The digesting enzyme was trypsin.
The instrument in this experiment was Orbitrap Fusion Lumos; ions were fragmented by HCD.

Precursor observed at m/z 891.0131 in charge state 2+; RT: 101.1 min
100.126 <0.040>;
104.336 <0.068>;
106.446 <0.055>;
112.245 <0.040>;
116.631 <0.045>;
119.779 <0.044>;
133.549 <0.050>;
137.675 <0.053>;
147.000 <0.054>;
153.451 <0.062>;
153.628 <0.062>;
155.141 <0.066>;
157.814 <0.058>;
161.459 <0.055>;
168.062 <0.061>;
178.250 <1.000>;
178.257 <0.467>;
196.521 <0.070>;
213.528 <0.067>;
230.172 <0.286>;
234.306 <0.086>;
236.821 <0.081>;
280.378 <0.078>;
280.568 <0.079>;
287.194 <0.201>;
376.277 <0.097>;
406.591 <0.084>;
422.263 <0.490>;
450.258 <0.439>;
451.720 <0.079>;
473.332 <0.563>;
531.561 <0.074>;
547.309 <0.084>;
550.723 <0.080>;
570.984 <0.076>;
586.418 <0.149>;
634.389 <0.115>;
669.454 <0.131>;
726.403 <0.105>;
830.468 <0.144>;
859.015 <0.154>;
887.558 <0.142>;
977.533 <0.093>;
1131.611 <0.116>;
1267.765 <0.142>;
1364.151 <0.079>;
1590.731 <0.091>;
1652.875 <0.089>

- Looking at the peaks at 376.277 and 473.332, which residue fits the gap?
  Peak-to-peak difference 97.055; matches proline (P), residue mass 97.053.

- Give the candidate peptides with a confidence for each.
  [TMT6plex]-GYPPSVFAM[Oxidation]LPK[TMT6plex]
Match probability: 99%

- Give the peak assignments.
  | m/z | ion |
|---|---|
| 376.277 | y1 |
| 473.332 | y2 |
| 586.418 | y3 |
| 287.194 | b1 |
| 450.258 | b2 |
| 547.309 | b3 |
| 830.468 | b6 |
| 977.533 | b7 |
| 669.454 | y4-CH4SO |
| 887.558 | y6-CH4SO |
| 1267.765 | y10-CH4SO |
| 1131.611 | b9-CH4SO |
| 422.263 | a2 |
| 859.015 | precursor-CH4SO 2+ |
| 230.172 | tag ion |

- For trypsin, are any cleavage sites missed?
  Count: 0.

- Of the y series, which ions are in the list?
  y1, y2 and y3.

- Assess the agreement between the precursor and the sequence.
  The theoretical m/z is 891.0072, which gives an error of +6.6 ppm.